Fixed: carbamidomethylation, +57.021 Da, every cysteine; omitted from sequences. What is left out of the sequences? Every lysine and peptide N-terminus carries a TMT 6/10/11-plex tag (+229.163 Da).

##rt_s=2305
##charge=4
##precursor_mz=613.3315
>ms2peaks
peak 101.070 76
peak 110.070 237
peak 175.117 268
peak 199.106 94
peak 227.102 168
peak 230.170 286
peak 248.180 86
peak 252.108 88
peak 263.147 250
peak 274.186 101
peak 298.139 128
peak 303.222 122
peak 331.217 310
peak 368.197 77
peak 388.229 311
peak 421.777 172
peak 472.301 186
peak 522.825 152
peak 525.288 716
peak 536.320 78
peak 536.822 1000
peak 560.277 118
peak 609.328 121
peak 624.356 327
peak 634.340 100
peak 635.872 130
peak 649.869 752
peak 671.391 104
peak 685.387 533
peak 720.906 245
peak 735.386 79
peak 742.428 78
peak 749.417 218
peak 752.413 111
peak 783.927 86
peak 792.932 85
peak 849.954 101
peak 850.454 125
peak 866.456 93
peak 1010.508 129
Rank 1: TPGKTEPEAAGSNQVHNVR
ID confidence: 99%
Modified residues: only the fixed ones
Monoisotopic mass: 2449.3079 Da
Mass error: -4.5 ppm
Explained intensity: 89%
Bonds covered: 15 of 18
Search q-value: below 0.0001
Taxon: Mus musculus
Observed mass: 2449.297 Da
Stretches of unproven order: P2-K4, P7-E8
Fragment assignments:
- 101.07: immonium Q
- 110.07: immonium H
- 175.12: y1
- 199.11: int. EP-CO
- 227.10: int. EP
- 230.17: intact tag
- 252.11: int. HN
- 263.15: y4(2+)
- 274.19: y2
- 298.14: int. PEA
- 303.22: a1
- 331.22: b1
- 368.20: y6-NH3(2+)
- 388.23: y3
- 421.78: b4(2+)
- 472.30: b5(2+)
- 525.29: y4
- 536.82: b6(2+)
- 624.36: y5
- 649.87: b8(2+)
- 685.39: b9(2+)
- 720.91: b10(2+)
- 735.39: y6-NH3
- 742.43: int. PGKTE
- 749.42: b11(2+)
- 752.41: y6
- 783.93: b12-H2O(2+)
- 792.93: b12(2+)
- 849.95: b13(2+)
- 850.45: b13(2+) iso1
- 866.46: y7
- 1010.51: y9

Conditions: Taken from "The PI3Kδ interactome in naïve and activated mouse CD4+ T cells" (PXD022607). Sample from Mus musculus. Experimental condition: material: CD4+ T cell blasts; extract: streptavidin affinity purification; mixed: p110δ-AviTag vs control pull-down, unstimulated vs TCR-stimulated. The protease used was trypsin. The instrument was Q Exactive Plus, and the fragmentation method was HCD.